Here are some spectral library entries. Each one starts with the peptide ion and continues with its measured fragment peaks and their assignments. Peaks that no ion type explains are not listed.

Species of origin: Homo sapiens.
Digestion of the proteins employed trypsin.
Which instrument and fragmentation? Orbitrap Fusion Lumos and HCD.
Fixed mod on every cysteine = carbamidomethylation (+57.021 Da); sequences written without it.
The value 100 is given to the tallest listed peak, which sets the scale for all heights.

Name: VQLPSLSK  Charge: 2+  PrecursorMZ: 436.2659
> 129.102  54% = y1-H2O
> 130.086  29% = y1-NH3
> 147.113  48% = y1
> 211.108  40% = b2-NH3
> 228.134  100% = b2
> 234.144  35% = y2
> 266.160  16% = y5^2+
> 280.165  25% = internal LPS-H2O
> 298.176  24% = internal LPS
> 347.229  22% = y3
> 434.262  18% = y4
> 531.314  95% = y5
> 644.402  39% = y6
> 755.432  22% = y7-NH3
ID confidence: 0.99